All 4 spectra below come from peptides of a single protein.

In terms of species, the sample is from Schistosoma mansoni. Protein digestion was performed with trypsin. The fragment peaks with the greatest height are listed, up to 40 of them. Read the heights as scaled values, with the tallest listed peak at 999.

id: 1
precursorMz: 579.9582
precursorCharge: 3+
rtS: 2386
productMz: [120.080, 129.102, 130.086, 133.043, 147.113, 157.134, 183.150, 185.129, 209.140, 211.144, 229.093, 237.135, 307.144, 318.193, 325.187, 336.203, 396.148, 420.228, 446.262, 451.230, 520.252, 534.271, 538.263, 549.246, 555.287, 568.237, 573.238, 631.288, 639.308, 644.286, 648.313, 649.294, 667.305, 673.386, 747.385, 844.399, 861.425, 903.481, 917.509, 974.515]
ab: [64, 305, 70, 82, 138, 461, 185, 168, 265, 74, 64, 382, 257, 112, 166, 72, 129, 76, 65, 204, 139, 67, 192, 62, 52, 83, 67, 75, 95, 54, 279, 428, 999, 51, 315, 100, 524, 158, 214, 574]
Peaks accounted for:
147.113,y1
307.144,y2
420.228,y3
534.271,y4
648.313,y5
747.385,y6
861.425,y7
974.515,y8
237.135,b2
336.203,b3
451.230,b4
538.263,b5
667.305,b6
129.102,y1-H2O
130.086,y1-NH3
631.288,y5-NH3
844.399,y7-NH3
318.193,b3-H2O
520.252,b5-H2O
649.294,b6-H2O
209.140,a2
639.308,a6
183.150,int PL-CO
211.144,int PL
229.093,int NN
325.187,int PLN
133.043,Imm-C(cam)
Sequence: HVVDSEPLNVNNLC(cam)K
Reliability: firm, 99%

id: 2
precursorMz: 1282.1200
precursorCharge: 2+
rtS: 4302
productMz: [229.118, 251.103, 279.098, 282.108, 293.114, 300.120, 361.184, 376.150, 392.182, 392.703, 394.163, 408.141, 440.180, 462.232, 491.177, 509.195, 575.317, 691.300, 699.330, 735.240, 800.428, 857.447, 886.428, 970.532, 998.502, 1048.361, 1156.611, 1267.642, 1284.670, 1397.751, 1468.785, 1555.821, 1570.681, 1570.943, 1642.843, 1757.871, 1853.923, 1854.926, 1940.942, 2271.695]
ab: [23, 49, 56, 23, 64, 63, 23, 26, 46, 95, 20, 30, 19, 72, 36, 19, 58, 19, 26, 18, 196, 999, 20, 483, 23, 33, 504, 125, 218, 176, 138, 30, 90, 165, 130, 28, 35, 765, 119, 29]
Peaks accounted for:
361.184,y3
462.232,y4
575.317,y5
800.428,y7
857.447,y8
970.532,y9
1156.611,y10
1284.670,y11
1397.751,y12
1468.785,y13
1555.821,y14
1642.843,y15
1757.871,y16
1854.926,y17
229.118,b2
392.182,b3
1267.642,y11-NH3
691.300,b6-H2O
251.103,int DY-CO
279.098,int DY
282.108,int SPD-H2O
293.114,int YE
300.120,int SPD
376.150,int YET-H2O
394.163,int YET
408.141,int DYE
Sequence: IDYETSPDSSALQWLGPQLTADR
Reliability: firm, 99%

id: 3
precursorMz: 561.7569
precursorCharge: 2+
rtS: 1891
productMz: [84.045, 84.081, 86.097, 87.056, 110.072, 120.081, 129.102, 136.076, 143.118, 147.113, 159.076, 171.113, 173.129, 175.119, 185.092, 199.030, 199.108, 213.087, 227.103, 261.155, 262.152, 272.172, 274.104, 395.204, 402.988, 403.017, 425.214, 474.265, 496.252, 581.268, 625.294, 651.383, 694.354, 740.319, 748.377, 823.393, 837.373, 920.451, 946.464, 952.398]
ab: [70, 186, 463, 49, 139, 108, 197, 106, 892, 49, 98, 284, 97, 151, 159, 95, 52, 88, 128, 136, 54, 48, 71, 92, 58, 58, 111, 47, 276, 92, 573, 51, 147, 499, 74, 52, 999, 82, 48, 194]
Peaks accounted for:
175.119,y1
262.152,y2
425.214,y3
496.252,y4
625.294,y5
740.319,y6
837.373,y7
952.398,y8
171.113,b2
143.118,a2
185.092,int DP-CO
213.087,int DP
84.045,Imm-E-H2O
86.097,Imm-L/I
136.076,Imm-Y
Sequence: GIDPDEAYSR
Reliability: firm, 99%

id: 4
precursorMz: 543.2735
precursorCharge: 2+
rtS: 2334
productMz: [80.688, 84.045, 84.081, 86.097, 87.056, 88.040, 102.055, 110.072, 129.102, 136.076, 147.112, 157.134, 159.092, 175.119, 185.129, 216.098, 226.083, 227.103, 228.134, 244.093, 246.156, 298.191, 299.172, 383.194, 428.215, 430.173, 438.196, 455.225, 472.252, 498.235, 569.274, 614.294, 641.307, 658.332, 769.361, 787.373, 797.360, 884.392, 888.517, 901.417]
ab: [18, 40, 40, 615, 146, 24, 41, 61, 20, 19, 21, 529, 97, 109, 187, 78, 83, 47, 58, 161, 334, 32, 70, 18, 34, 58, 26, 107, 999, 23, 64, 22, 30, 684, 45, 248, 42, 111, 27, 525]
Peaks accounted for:
175.119,y1
246.156,y2
472.252,y4
658.332,y5
787.373,y6
901.417,y7
185.129,b2
299.172,b3
428.215,b4
614.294,b5
455.225,y4-NH3
641.307,y5-NH3
769.361,y6-H2O
884.392,y7-NH3
157.134,a2
216.098,int NE-CO
226.083,int NE-H2O
227.103,int PE
228.134,int LN
244.093,int NE
430.173,int NEW
84.045,Imm-E-H2O
86.097,Imm-L/I
87.056,Imm-N
102.055,Imm-E
159.092,Imm-W
Sequence: ALNEWPEAR
Reliability: firm, 99%

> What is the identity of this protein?
Leukotriene A4 hydrolase (M01 family) (G4M023).

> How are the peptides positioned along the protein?
IDYETSPDSSALQWLGPQLTADR (104-126), GIDPDEAYSR (370-379), HVVDSEPLNVNNLCK (506-520), ALNEWPEAR (574-582).

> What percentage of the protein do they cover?
The covered part amounts to 57 of 620 residues (9%).